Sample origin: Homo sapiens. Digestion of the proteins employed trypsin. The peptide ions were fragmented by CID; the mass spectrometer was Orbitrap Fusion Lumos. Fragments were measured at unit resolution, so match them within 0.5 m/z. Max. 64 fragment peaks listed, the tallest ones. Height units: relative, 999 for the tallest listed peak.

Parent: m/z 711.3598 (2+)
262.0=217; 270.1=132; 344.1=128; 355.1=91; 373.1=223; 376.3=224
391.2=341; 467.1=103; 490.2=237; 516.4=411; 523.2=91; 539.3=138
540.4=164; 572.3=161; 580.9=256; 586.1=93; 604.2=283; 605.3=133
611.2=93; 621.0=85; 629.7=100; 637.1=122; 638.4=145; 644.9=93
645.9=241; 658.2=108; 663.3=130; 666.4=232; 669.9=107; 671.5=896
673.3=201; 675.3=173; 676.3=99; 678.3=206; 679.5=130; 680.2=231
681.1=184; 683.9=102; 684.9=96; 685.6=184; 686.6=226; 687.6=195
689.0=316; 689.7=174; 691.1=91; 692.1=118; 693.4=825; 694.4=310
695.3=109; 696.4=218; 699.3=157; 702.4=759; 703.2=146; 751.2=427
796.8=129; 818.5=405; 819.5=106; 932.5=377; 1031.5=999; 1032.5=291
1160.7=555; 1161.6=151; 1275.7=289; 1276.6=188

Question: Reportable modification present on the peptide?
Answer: Yes: a TMT 6/10/11-plex tag on the N-terminus.

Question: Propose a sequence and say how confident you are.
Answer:
* (tmt)-NIDVFNVEDQ (99%)

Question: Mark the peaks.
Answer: [(262.0, "y2"), (344.1, "b1"), (373.1, "y3-H2O"), (391.2, "y3"), (490.2, "y4"), (572.3, "b3"), (604.2, "y5"), (605.3, "y5 13C"), (671.5, "b4"), (702.4, "prec-H2O 2+"), (751.2, "y6"), (818.5, "b5"), (819.5, "b5 13C"), (932.5, "b6"), (1031.5, "b7"), (1032.5, "b7 13C"), (1160.7, "b8"), (1161.6, "b8 13C"), (1275.7, "b9"), (1276.6, "b9 13C")]